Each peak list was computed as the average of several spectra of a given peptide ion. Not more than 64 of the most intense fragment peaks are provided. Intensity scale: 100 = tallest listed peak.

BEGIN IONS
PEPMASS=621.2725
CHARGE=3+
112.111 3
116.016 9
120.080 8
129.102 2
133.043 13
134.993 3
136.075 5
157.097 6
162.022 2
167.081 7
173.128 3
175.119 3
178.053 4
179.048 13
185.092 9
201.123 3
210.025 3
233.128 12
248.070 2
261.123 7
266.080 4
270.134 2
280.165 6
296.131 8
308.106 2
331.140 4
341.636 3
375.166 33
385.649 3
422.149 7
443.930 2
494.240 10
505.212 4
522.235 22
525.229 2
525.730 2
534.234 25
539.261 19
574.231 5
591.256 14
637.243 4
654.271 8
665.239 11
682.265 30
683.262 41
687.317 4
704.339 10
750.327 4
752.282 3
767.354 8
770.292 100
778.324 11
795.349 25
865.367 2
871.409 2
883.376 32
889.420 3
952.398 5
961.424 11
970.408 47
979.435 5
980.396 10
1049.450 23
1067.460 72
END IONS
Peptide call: PYNFC(+57.02)LPSLSC(+57.02)RTSC(+57.02), probability 99%
Modified residues: carbamidomethylation on C5, carbamidomethylation on C11 and carbamidomethylation on C15; Elemental formula: C78H120N22O25S3; Calculated monoisotopic mass: 1860.7957 Da; Explained intensity: 83%; Cleavages seen: 11 of 14
Annotation: 120.080 is F immonium, 133.043 is C(cam) immonium, 136.075 is Y immonium, 157.097 is internal-PS-CO, 167.081 is internal-PS-H2O, 173.128 is internal-SL-CO, 179.048 is y1, 185.092 is internal-PS, 201.123 is internal-SL, 233.128 is a2, 248.070 is y2-H2O, 261.123 is b2, 266.080 is y2, 308.106 is internal-FC(+57.02), 375.166 is b3, 385.649 is y6++, 422.149 is internal-NFC(+57.02), 494.240 is a4, 505.212 is b4-NH3, 522.235 is b4, 525.229 is y9-H2O++, 525.730 is y9-H2O++ iso1, 534.234 is y9++, 654.271 is a5, 665.239 is b5-NH3, 682.265 is b5, 683.262 is y5, 752.282 is y6-H2O, 767.354 is a6, 770.292 is y6, 778.324 is b6-NH3, 795.349 is b6, 865.367 is y7-H2O, 883.376 is y7, 952.398 is y8-H2O, 961.424 is b8-H2O, 970.408 is y8, 979.435 is b8, 1049.450 is y9-H2O, 1067.460 is y9

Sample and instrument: Sample species: Homo sapiens. Fragmentation used: HCD.